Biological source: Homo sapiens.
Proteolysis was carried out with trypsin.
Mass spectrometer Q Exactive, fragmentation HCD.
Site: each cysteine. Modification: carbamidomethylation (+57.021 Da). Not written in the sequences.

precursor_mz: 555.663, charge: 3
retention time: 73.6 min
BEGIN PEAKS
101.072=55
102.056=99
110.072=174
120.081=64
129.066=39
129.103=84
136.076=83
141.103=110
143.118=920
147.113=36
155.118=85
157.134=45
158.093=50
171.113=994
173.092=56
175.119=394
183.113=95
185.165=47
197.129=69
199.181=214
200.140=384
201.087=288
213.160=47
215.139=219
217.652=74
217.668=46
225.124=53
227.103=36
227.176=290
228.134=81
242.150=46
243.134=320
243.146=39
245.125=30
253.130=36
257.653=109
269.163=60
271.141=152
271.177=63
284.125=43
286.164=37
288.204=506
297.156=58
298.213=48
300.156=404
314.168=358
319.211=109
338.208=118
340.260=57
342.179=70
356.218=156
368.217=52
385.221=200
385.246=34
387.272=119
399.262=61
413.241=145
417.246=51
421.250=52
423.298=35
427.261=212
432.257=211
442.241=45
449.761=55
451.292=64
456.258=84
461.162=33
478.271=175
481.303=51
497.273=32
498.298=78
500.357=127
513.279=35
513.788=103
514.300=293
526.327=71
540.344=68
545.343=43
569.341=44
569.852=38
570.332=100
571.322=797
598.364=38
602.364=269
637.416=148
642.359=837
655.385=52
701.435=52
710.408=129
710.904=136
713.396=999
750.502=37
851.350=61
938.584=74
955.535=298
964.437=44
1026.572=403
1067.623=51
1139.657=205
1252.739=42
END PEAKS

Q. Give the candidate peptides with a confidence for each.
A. VAELLLAK[+114.0429]AAGPELR
Est. probability: 99%
Competing matches: nothing close

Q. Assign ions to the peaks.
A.
101.072: internal AG-CO
102.056: E immonium
129.066: internal AG
143.118: a2
158.093: y1-NH3
171.113: b2
173.092: internal AE-CO
175.119: y1
199.181: internal LL-CO
201.087: internal AE
215.139: internal EL-CO
225.124: internal EL-H2O
227.103: internal PE
227.176: internal LL
243.134: internal EL
257.653: y4²⁺
271.177: y2-NH3
284.125: internal GPE
286.164: y5²⁺
288.204: y2
297.156: internal AAGP
298.213: internal LLA
300.156: b3
338.208: internal ELL-H2O
340.260: internal LLL
356.218: internal ELL
385.221: internal AK[+114.0429]A
385.246: a4
413.241: b4
417.246: y3
442.241: internal K[+114.0429]AAG
456.258: internal AK[+114.0429]AA
478.271: y8²⁺
497.273: y4-NH3
513.788: y9²⁺
514.300: y4
526.327: b5
570.332: y10²⁺
571.322: y5
642.359: y6
713.396: y7
955.535: y8
1026.572: y9
1139.657: y10
1252.739: y11